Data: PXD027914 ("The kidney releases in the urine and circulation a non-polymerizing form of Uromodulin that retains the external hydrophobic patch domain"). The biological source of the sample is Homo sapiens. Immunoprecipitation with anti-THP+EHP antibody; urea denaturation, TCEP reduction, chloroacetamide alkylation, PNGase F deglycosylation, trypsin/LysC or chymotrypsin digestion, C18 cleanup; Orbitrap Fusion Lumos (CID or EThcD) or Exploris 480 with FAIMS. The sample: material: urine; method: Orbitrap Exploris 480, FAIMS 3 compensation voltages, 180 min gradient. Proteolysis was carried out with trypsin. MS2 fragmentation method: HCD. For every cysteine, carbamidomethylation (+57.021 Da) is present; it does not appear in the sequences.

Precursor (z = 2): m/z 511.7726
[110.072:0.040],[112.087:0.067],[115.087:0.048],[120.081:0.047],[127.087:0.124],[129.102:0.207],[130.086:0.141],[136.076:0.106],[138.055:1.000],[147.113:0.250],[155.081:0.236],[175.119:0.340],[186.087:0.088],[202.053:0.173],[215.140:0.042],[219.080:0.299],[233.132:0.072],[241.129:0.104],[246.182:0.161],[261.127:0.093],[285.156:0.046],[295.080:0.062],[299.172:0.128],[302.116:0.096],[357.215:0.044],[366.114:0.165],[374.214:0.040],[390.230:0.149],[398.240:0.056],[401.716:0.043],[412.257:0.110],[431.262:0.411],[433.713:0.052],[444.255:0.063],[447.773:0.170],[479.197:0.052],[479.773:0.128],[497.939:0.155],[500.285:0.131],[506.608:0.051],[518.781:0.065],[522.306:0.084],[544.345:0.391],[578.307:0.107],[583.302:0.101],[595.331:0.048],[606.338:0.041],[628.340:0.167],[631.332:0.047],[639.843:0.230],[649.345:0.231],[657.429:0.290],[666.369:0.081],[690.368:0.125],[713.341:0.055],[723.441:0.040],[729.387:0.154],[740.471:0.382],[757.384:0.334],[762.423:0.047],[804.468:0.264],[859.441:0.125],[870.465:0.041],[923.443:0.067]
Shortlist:
1. AM[Oxidation]M[Oxidation]LLGQVK (99%)
Molecular formula: C43H79N11O13S2; Theoretical neutral mass: 1021.5300 Da; Cleavages seen: 6 of 8; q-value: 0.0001; Organism: Homo sapiens; Neutral mass: 1021.531 Da
Fragment matches: 431.262 is y4; 544.345 is y5; 740.471 is y7-CH4SO; 219.080 is b2; 657.429 is y6; 804.468 is y7; 147.113 is y1; 155.081 is b2-CH4SO; 129.102 is y1-H2O; 366.114 is b3; 246.182 is y2; 130.086 is y1-NH3; 479.773 is precursor-CH4SO²⁺; 299.172 is internal LGQ; 412.257 is internal LLGQ; 302.116 is b3-CH4SO; 398.240 is internal LGQV; 479.197 is b4; 285.156 is internal GQV; 357.215 is y3-NH3; 374.214 is internal M[Oxidation]LL
Likely interfering peptide: TRLEQEIATYRR (3+, m/z 512.61): 175.119 is y1; 500.285 is b4; 595.331 is y4; 628.340 is b5; 666.369 is y5; 757.384 is b6; 870.465 is b7